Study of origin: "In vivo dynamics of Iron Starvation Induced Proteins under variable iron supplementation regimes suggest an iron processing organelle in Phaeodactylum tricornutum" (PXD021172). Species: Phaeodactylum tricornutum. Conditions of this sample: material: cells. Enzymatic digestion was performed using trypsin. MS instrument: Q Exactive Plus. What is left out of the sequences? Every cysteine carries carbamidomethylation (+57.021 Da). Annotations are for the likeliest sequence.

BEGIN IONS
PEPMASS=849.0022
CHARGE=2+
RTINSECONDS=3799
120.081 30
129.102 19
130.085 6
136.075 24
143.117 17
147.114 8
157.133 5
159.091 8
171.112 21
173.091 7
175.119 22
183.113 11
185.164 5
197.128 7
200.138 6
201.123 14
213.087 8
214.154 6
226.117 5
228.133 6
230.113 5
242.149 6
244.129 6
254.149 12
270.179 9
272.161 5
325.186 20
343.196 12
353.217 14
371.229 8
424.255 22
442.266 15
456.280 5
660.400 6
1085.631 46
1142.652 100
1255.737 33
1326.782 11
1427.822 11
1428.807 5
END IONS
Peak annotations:
mz,ion
175.119,y1
660.400,y6
1085.631,y10
1142.652,y11
1255.737,y12
1326.782,y13
1427.822,y14
171.112,b2
270.179,b3
371.229,b4
442.266,b5
353.217,b4-H2O
424.255,b5-H2O
143.117,a2
173.091,internal-TA
183.113,internal-VT-H2O
201.123,internal-VT
242.149,internal-AIG
254.149,internal-VTA-H2O
272.161,internal-VTA
343.196,internal-TAIG
Peptide candidates:
1. AVVTAIGPNTLTASLIR | secure, 99%
Modifications: none | Molecular formula: C75H133N21O23 | Monoisotopic mass: 1695.9883 Da | Explained intensity: 69% | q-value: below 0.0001 | Protein match: Uncharacterized protein (PHATRDRAFT_47908, B7G5B9) | Protein's organism: Phaeodactylum tricornutum | Neutral mass: 1695.990 Da | Stretches of unproven order: A1-V2, P8-L11, T12-I16